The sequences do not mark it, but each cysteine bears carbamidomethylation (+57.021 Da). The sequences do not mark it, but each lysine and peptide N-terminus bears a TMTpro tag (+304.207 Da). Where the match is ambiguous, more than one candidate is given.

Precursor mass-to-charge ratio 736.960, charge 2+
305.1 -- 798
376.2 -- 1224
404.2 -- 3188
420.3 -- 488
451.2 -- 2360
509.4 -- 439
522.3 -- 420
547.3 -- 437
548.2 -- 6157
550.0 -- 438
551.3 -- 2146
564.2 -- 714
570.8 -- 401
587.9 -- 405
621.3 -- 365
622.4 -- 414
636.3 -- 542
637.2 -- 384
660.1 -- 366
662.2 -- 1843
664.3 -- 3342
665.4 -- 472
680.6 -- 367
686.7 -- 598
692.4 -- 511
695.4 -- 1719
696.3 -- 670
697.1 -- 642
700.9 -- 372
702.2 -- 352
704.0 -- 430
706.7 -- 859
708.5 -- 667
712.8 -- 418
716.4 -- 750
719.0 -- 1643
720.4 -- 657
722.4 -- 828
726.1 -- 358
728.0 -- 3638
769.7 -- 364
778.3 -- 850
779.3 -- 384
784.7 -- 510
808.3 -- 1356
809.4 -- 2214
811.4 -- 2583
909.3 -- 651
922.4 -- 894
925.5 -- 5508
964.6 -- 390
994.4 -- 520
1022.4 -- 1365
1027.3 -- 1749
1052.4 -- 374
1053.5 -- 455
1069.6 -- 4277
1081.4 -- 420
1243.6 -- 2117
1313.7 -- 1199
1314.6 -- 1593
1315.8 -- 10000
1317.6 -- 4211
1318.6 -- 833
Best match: VFIFNPK
Match confidence: firm
Other contenders: none
Modified residues: only the fixed ones
Monoisotopic mass: 1471.9048 Da
Intensity explained: 48%
Cleavages seen: 6 of 6
Source protein: Kelch-like protein 41 (KLHL41, O60662)
Protein positions: 465-471
Organism: Homo sapiens
Observed mass: 1471.905 Da
Peaks accounted for:
376.2,a1
404.2,b1
451.2,y1
548.2,y2
551.3,b2
636.3,a3
662.2,y3
664.3,b3
665.4,b3 isotope
728.0,prec-18(2+)
809.4,y4
811.4,b4
922.4,y5
925.5,b5
1022.4,b6
1052.4,y6-17
1069.6,y6

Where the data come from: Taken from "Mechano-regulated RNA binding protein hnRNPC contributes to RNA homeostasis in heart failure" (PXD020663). Source organism: Homo sapiens. The peptides come from proteins digested with trypsin. Instrument = Orbitrap Fusion Lumos; fragmentation = CID. Fragments were measured at unit resolution, so match them within 0.5 m/z.